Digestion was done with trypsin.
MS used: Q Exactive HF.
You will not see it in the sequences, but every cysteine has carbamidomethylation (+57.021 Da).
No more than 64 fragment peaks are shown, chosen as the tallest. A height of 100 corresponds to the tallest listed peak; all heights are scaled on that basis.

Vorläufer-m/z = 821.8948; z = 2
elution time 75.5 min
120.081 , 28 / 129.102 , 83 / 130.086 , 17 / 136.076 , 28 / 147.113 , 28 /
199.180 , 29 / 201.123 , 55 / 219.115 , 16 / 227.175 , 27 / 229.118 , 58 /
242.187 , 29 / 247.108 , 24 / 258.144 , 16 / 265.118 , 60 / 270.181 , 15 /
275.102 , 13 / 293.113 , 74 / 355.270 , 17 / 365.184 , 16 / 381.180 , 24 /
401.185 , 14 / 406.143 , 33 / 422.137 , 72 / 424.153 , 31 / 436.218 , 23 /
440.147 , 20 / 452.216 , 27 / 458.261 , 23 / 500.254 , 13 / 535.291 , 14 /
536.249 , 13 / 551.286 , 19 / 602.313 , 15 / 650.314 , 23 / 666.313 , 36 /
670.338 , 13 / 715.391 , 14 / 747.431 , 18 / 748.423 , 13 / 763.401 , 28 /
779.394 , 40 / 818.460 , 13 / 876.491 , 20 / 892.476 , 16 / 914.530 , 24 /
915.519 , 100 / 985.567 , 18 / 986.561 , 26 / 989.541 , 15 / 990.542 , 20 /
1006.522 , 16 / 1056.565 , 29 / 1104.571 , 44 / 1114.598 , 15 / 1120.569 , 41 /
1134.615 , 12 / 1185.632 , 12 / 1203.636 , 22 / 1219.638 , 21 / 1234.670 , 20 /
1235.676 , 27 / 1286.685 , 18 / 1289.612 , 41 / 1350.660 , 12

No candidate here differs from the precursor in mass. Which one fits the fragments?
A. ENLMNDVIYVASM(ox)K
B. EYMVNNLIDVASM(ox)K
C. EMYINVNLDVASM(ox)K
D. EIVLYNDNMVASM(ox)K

Option B, EYMVNNLIDVASM(ox)K. Matched b and y ions by option: 4 for A, 13 for B, 8 for C and 4 for D.

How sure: 0.99
Assigned peaks: 147.113 y1+ +K, 381.180 y3+ +SM(ox), 452.216 y4+ +A, 551.286 y5+ +V, 666.313 y6+ +D, 779.394 y7+ +I, 892.476 y8+ +L, 1006.522 y9+ +N, 1120.569 y10+ +N, 1219.638 y11+ +V, 1350.660 y12+ +M, 293.113 b2+ +EY, 424.153 b3+ +M, 129.102 y1-H2O+, 130.086 y1-NH3+, 602.313 y6-CH4SO+, 1056.565 y10-CH4SO+, 275.102 b2-H2O+, 406.143 b3-H2O+, 265.118 a2+, 258.144 int VAS, 136.076 imm Y